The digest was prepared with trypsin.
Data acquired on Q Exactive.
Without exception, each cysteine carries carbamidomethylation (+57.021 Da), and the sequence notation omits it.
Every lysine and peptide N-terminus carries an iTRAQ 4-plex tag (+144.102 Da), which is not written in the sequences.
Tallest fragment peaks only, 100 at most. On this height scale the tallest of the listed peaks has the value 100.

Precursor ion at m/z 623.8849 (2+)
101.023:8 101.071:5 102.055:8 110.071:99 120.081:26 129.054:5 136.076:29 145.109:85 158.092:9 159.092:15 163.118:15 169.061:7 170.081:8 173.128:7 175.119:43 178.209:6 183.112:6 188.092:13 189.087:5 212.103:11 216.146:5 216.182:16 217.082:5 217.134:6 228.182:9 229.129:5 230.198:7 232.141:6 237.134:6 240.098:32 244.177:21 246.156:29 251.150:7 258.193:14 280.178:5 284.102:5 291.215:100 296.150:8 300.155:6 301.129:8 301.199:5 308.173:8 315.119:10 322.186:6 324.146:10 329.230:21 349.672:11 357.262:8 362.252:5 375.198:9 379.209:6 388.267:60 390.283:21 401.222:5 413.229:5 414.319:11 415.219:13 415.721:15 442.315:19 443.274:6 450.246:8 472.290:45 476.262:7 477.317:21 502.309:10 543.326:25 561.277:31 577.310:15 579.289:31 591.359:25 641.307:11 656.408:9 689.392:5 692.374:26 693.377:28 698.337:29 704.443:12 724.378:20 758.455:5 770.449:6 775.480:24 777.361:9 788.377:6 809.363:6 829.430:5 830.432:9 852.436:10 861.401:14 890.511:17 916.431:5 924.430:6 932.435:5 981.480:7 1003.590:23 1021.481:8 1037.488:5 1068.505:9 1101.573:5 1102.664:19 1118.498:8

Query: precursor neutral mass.
Result 1245.755 Da; calc: (m/z − 1.00728) × 2.

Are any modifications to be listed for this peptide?
The answer is no.

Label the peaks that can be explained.
* 291.215 = y1+
* 390.283 = y2+
* 477.317 = y3+
* 591.359 = y4+
* 704.443 = y5+
* 775.480 = y6+
* 890.511 = y7+
* 1003.590 = y8+
* 244.177 = b1+
* 357.262 = b2+
* 472.290 = b3+
* 543.326 = b4+
* 656.408 = b5+
* 770.449 = b6+
* 758.455 = y6-NH3+
* 216.182 = a1+
* 300.155 = int(LDA)
* 145.109 = intact tag

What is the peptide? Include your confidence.
  VLDALNSVK (99%)